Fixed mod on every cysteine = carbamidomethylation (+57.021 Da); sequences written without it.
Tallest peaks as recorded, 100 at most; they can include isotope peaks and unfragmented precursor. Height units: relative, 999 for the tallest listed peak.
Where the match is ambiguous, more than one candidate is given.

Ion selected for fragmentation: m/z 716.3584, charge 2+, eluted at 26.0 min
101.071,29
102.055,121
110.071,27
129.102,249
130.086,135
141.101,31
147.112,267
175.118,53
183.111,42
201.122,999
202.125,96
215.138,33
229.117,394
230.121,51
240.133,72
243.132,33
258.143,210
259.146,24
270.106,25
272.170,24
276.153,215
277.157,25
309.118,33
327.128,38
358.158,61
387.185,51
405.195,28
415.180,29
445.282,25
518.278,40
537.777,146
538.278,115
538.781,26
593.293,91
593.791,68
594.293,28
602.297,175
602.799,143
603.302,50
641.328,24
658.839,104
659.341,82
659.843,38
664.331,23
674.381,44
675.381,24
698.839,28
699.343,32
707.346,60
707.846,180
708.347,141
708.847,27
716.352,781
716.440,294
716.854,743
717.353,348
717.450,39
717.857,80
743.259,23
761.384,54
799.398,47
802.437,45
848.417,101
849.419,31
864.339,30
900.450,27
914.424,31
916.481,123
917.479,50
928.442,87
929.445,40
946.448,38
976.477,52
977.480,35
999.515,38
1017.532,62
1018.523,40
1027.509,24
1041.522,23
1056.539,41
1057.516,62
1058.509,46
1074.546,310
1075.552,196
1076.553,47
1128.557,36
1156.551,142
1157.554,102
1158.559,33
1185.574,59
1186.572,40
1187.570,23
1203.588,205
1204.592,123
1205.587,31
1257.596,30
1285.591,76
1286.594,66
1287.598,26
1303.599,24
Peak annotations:
147.11,y1 +K
276.15,y2 +E
405.20,y3 +E
518.28,y4 +L
674.38,y5 +R
802.44,y6 +Q
916.48,y7 +N
1017.53,y8 +T
1074.55,y9 +G
537.78,y9^2
1203.59,y10 +E
602.30,y10^2
658.84,y11^2 +L
229.12,b2 +DL
358.16,b3 +E
415.18,b4 +G
914.42,b8
1027.51,b9 +L
1156.55,b10 +E
1285.59,b11 +E
129.10,y1-18
130.09,y1-17
258.14,y2-18
387.19,y3-18
999.52,y8-18
1056.54,y9-18
1057.52,y9-17
1185.57,y10-18
593.29,y10-18^2
201.12,a2
1128.56,a10
1257.60,a11
707.35,precursor-18^2
707.85,precursor-17^2
716.35,precursor^2
215.14,int LE-28
243.13,int LE
101.07,imm. Q
102.06,imm. E
202.13,a2+i
230.12,b2+i
259.15,y2-18+i
277.16,y2+i
538.28,y9^2+i
538.78,y9^2+2i
593.79,y10-18^2+i
594.29,y10-18^2+2i
602.80,y10^2+i
603.30,y10^2+2i
659.34,y11^2+i
659.84,y11^2+2i
675.38,y5+i
708.35,precursor-17^2+i
708.85,precursor-17^2+2i
716.85,precursor^2+i
717.35,precursor^2+2i
717.86,precursor^2+3i
917.48,y7+i
1075.55,y9+i
1076.55,y9+2i
1157.55,b10+i
1158.56,b10+2i
1186.57,y10-18+i
1187.57,y10-18+2i
1204.59,y10+i
1205.59,y10+2i
1286.59,b11+i
1287.60,b11+2i
Hits:
* DLEGTNQRLEEK	0.99
Monoisotopic mass: 1430.7001 Da | Share of listed intensity explained: 85% | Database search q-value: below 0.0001 | Source protein: Myosin-9 (MYH9, A0A671YF00) | Protein positions: 1405-1416 | Species: Sparus aurata | Residues the ladder does not order: none

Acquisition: The sample was obtained from Sparus aurata. The proteins were cleaved with trypsin. The spectra were recorded on Q Exactive.